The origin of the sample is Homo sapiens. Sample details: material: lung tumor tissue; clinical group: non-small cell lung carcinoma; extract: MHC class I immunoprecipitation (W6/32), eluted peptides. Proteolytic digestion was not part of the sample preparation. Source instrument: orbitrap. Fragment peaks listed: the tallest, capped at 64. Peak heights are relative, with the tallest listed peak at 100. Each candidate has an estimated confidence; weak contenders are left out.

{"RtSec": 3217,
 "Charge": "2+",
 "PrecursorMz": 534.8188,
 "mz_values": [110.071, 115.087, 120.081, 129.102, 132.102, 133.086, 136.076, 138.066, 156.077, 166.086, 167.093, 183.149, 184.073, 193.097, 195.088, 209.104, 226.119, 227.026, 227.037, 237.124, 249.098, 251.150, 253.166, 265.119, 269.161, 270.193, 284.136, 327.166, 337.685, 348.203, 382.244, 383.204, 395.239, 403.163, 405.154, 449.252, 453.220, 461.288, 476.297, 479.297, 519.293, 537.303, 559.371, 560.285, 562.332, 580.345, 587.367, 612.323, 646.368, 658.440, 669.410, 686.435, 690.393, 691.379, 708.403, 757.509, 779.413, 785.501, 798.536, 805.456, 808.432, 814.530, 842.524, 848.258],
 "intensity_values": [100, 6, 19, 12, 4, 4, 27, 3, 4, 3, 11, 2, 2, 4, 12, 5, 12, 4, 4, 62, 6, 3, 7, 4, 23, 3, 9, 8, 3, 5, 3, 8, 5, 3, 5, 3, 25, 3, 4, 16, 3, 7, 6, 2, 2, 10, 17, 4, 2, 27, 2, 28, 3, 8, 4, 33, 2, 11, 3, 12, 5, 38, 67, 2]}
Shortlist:
#1 LRIGFVVGHA, probability 0.99
Modified residues: none | Formula: C50H81N15O11 | Intensity explained: 51% | Protein: Solute carrier family 12 member 9 (SLC12A9, Q9BXP2) | Position in protein: 58-67 | Taxon: Homo sapiens
Peak assignments: immonium H 110.071; immonium F 120.081; y2-H2O 209.104; b2-NH3 253.166; b2 270.193; y3 284.136; y4 383.204; a5 559.371; b5 587.367; a6 658.440; b6-NH3 669.410; b6 686.435; a7 757.509; b7 785.501; a8 814.530; b8 842.524
Apparently also in the isolation window: TYPQTPLHL (2+, m/z 535.29): y1 132.102; b2 265.119; y2 269.161; y3 382.244; y4 479.297; y5 580.345; y6 708.403; y7 805.456